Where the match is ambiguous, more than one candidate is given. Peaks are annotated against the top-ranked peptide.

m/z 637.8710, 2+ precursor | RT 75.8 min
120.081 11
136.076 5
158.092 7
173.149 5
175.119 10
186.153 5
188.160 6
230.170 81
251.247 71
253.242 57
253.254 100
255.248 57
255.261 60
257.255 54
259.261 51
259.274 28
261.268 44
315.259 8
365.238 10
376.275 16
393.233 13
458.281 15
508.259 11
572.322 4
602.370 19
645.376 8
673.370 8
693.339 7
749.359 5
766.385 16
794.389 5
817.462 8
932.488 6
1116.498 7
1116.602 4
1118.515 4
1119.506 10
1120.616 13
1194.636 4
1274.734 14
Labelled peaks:
y1 +K[+229.1629] 376.275
y3 +PE 602.370
y6 +GGT 817.462
y7 +D 932.488
b2 +[+229.1629]-LD 458.281
b4 +GG 572.322
b5 +T 673.370
a1 315.259
a5 645.376
precursor 1274.734
tag ion 230.170
Candidate sequences:
- [+229.1629]-LDGGTPEK[+229.1629] (confidence 0.90)
Precursor mass error: -0.7 ppm
Share of listed intensity explained: 22%
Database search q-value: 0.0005
Protein match: PAN2-PAN3 deadenylation complex subunit PAN3 (PAN3, A0A8B6GEG2)
Organism: Mytilus galloprovincialis
Precursor neutral mass: 1273.727 Da

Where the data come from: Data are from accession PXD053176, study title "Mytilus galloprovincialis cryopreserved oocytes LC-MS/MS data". The specimen is from Mytilus galloprovincialis. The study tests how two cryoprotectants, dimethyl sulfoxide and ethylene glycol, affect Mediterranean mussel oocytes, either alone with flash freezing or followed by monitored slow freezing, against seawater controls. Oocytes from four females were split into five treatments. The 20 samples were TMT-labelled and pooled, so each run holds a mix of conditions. Experimental condition: material: oocytes; multiplexed conditions: seawater control, DMSO 1.5 M, ethylene glycol 1.5 M, each cryoprotectant with flash freezing or monitored slow freezing; fraction: 3. The proteins had been digested by trypsin. The experiment used LTQ Orbitrap Elite as its mass spectrometer.